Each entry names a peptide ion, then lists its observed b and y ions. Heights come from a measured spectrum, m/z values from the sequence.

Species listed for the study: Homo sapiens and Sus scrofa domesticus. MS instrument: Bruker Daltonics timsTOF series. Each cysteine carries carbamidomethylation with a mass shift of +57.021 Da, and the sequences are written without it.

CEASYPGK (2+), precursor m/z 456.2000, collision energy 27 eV
290.081:0.634 "b2" / 301.187:0.863 "y3"
361.118:0.284 "b3" / 448.150:0.115 "b4"
464.250:0.049 "y4" / 551.282:1.000 "y5"
611.213:0.219 "b5" / 622.320:0.863 "y6"
751.362:0.492 "y7"

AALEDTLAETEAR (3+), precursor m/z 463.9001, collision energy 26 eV
375.199:0.941 "y3" / 476.246:1.000 "y4"
503.246:0.066 "y9 2+" / 601.283:0.387 "b6"
605.289:0.474 "y5" / 676.326:0.686 "y6"
785.404:0.482 "b8" / 789.410:0.503 "y7"
890.458:0.401 "y8" / 1134.527:0.161 "y10"

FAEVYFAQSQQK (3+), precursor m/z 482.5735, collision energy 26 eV
345.182:0.932 "y6 2+" / 348.155:0.716 "b3"
447.224:0.455 "b4" / 490.262:0.625 "y4"
610.287:0.330 "b5" / 618.321:1.000 "y5"
689.358:0.841 "y6" / 757.356:0.784 "b6"
836.426:0.545 "y7" / 999.489:0.545 "y8"